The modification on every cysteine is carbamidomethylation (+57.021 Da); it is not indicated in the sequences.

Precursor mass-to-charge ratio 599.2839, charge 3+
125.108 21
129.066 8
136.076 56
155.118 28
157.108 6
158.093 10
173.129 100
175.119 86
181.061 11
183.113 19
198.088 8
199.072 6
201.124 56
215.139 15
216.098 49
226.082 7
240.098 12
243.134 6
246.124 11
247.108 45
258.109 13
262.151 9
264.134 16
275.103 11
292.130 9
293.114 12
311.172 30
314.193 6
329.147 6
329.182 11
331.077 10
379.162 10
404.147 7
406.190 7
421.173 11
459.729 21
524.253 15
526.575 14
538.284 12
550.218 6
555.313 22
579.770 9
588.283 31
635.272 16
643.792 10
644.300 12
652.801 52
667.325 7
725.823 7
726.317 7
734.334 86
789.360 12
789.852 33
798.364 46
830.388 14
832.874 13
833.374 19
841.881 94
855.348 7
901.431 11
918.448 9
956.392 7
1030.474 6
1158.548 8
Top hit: LSQYEQEAYESHRR, 0.99
Modified residues: none
Share of listed intensity explained: 81%
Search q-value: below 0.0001
Observed mass: 1794.830 Da
Order not fixed by the main ion series: A8-E10, S11-R13
Peak assignments: 136.08 = imm(Y), 157.11 = y1-H2O, 158.09 = y1-NH3, 173.13 = a2, 175.12 = y1, 183.11 = b2-H2O, 198.09 = internal SQ-H2O, 201.12 = b2, 216.10 = internal SQ, 240.10 = internal EQ-H2O, 258.11 = internal EQ, 264.13 = internal QY-CO, 275.10 = internal YE-H2O, 292.13 = internal QY, 293.11 = internal YE, 311.17 = b3-H2O, 314.19 = y2-NH3, 329.15 = internal QEA, 329.18 = b3, 379.16 = internal SQY, 421.17 = internal QYE, 459.73 = y7++, 524.25 = y8++, 538.28 = y4-NH3, 550.22 = internal YEQE, 555.31 = y4, 579.77 = y9-NH3++, 588.28 = y9++, 643.79 = y10-H2O++, 644.30 = y10-H2O++ isotope, 652.80 = y10++, 667.33 = y5-NH3, 725.82 = y11-NH3++, 734.33 = y11++, 789.36 = y12-H2O++, 789.85 = y12-NH3++, 798.36 = y12++, 830.39 = y6-NH3, 832.87 = y13-H2O++, 833.37 = y13-NH3++, 841.88 = y13++, 901.43 = y7-NH3, 918.45 = y7, 1030.47 = y8-NH3

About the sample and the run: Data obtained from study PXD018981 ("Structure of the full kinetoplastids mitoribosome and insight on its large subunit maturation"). The study's record names Leishmania tarentolae and Trypanosoma cruzi cruzi. Digestion protease: trypsin. Fragmentation by HCD; spectra measured on Q Exactive.